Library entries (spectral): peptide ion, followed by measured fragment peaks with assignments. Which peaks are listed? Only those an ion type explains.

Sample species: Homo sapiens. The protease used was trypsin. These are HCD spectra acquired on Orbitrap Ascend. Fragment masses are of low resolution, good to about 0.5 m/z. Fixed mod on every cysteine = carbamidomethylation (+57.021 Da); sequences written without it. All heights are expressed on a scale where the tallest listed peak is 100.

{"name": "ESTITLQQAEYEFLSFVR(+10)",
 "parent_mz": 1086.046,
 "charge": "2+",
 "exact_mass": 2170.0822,
 "mz": [185.1, 318.0, 413.1, 431.3, 514.3, 518.4, 778.5, 907.5, 972.6, 1070.6, 1199.6, 1270.6, 1398.7, 1508.8, 1526.8, 1639.9, 1740.9],
 "intensity": [25, 20, 28, 21, 48, 29, 39, 28, 19, 32, 45, 100, 81, 24, 93, 59, 57],
 "annotation": ["y1", "b3", "b4-H2O", "b4 or y3", "b5-H2O", "y4", "y6", "y7", "b9", "y8", "y9", "y10", "y11", "y12-H2O", "y12", "y13", "y14"]}
Conf.: 99%

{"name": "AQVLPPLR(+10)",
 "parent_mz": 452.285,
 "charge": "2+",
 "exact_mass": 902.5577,
 "mz": [183.1, 185.1, 200.1, 298.1, 299.1, 395.4, 443.2, 474.3, 492.3, 509.3, 587.4, 605.4, 704.5],
 "intensity": [27, 21, 57, 13, 21, 11, 17, 23, 100, 24, 8, 61, 84],
 "annotation": ["b2-NH3", "y1", "b2", "y2", "b3", "y3", "precursor-H2O²⁺", "y4-H2O", "y4", "b5", "y5-H2O", "y5", "y6"]}
Conf.: 99%

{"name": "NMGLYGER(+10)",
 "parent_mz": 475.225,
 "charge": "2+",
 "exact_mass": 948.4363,
 "mz": [136.0, 185.1, 218.0, 246.1, 371.2, 516.2, 534.3, 647.4, 686.4, 704.4, 705.3, 737.4, 835.5],
 "intensity": [8, 12, 12, 20, 14, 6, 34, 13, 6, 100, 4, 10, 3],
 "annotation": ["immonium Y", "y1", "a2", "b2", "y3", "y4-H2O", "y4", "y5", "y6-H2O", "y6", "y6 isotope", "a7", "y7"]}
Conf.: 99%